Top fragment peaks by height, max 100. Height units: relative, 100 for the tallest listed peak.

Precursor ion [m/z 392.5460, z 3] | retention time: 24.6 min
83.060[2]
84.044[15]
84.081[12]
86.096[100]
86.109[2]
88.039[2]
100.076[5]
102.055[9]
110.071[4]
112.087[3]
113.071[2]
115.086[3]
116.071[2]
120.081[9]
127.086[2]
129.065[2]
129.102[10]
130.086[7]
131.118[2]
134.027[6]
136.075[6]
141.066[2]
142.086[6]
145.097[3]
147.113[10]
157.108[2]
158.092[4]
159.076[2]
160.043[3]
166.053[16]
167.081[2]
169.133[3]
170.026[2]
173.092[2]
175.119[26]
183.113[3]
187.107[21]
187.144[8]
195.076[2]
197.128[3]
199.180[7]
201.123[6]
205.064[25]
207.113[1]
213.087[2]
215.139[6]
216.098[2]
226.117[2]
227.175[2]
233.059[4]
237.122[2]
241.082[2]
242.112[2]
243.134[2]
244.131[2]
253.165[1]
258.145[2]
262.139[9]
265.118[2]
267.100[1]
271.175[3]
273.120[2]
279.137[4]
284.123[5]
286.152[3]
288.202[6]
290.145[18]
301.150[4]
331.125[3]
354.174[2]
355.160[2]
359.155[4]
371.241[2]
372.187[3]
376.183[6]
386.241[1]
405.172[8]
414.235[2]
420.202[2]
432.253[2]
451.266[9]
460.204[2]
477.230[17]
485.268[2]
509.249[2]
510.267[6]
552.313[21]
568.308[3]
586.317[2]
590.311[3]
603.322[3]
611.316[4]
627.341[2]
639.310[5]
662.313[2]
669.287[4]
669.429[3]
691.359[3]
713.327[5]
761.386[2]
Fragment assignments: 147.113 [y1 +K] | 262.139 [y2 +D] | 376.183 [y3 +N] | 477.230 [y4 +T] | 590.311 [y5 +I] | 691.359 [y6 +T] | 372.187 [b3 +ENK] | 485.268 [b4 +I] | 586.317 [b5 +T] | 129.102 [y1-H2O] | 130.086 [y1-NH3] | 244.131 [y2-H2O] | 359.155 [y3-NH3] | 460.204 [y4-NH3] | 354.174 [b3-H2O] | 355.160 [b3-NH3] | 568.308 [b5-H2O] | 102.055 [a1] | 216.098 [a2] | 331.125 [int TND] | 84.044 [imm(E-H2O)] | 84.081 [imm(K-NH3)] | 86.096 [imm(L/I)] | 88.039 [imm(D)]
Suggested sequence: ENKITITNDK
Estimated confidence: very high, 99%
Formula: C49H86N14O19
Theoretical neutral mass: 1174.6194 Da
Bonds covered: 7 of 9
Neutral mass: 1174.616 Da
Residues whose order the peaks leave open: E1-K3

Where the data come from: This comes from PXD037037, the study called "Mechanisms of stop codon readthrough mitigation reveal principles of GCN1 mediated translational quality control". Species listed for the study: Caenorhabditis elegans and Homo sapiens. The digestion used trypsin. How were the spectra acquired? On Q Exactive HF, using HCD.